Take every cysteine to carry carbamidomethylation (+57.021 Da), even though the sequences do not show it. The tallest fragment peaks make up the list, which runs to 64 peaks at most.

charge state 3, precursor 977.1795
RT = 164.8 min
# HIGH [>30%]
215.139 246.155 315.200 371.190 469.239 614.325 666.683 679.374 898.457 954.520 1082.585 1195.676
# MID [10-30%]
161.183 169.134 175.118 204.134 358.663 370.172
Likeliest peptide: NPSAVPIPAANNM(ox)EQAILGAGGILPVGDAR [very likely, 90%]
Modified residues: oxidation on M13; Chemical formula: C126H209N37O41S; Mass error: +1.3 ppm; Matched intensity: 62%; Bond coverage: 8 of 29; Source protein: PslD (pslD, Q9I1N5); Protein positions: 145-174; Observed mass: 2928.517 Da; Order not fixed by the main ion series: N1-A4, P6-I7, P8-I17, G19-L24, P25-D28
Fragment ions: 1082.585 y12, 246.155 y2, 469.239 b5, 1195.676 y13, 614.325 y6, 679.374 b7, 370.172 b4, 175.118 y1

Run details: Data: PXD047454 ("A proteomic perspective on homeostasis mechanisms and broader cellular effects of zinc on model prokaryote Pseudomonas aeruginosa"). The sample under study is from Pseudomonas aeruginosa PAO1. Conditions of this sample: material: cells; medium: M9 minimal medium; time: 16 h (mid-log phase). Digestion was done with trypsin. Spectrometer: Q Exactive.